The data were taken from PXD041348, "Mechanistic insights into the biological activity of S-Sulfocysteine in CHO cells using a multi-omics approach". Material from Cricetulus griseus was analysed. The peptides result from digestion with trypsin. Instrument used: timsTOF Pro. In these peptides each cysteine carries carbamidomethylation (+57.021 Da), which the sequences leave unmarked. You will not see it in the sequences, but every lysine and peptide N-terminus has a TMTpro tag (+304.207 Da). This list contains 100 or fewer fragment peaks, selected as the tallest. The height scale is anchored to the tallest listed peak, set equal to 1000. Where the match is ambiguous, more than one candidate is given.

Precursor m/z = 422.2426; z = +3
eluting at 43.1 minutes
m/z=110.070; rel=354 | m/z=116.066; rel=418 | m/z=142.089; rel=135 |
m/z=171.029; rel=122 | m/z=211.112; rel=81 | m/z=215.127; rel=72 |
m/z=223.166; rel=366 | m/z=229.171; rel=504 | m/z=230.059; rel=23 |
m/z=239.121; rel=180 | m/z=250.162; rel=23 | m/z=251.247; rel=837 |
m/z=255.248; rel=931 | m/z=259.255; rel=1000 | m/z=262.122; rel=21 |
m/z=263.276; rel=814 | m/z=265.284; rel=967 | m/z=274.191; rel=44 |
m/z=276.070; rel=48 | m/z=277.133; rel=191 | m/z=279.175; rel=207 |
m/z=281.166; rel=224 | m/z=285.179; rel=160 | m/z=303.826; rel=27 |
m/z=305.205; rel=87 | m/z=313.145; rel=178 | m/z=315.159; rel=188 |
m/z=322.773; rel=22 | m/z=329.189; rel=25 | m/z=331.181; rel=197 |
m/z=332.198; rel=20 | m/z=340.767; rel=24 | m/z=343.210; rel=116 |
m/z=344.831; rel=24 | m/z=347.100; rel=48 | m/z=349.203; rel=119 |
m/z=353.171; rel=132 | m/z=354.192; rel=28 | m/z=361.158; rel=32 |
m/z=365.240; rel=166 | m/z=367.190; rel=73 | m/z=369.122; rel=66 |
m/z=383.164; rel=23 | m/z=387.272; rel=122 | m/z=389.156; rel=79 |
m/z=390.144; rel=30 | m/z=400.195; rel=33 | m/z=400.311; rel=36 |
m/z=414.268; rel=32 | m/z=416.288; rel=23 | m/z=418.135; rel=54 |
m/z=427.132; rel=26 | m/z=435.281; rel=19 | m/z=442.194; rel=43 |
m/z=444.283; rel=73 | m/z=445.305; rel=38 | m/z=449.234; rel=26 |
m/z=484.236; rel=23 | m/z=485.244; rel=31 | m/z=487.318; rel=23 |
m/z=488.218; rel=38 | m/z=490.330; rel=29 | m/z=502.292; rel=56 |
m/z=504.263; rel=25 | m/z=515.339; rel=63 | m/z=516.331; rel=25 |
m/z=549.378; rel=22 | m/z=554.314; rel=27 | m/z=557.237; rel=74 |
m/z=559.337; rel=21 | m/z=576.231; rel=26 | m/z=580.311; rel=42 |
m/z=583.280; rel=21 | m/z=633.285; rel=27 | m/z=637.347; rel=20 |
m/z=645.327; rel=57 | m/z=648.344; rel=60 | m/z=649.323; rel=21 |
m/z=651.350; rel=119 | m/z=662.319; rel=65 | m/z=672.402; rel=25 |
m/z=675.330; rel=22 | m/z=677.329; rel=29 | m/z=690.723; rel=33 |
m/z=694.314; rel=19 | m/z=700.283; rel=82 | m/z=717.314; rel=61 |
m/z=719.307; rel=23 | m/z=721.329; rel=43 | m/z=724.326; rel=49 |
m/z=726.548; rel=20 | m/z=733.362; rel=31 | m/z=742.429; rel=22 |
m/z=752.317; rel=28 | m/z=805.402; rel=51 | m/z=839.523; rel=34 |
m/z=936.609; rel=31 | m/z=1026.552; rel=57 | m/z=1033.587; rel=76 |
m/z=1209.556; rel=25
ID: RAACDLVR (90%)
Calculated monoisotopic mass: 1263.7042 Da
Error: +1.4 ppm
Explained intensity: 3%
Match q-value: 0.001
Taxon: Cricetulus griseus
Marked peaks:
  274.19 y(2)
  387.27 y(3)
  502.29 y(4)
  662.32 y(5)
  733.36 y(6)
  367.19 y(6)++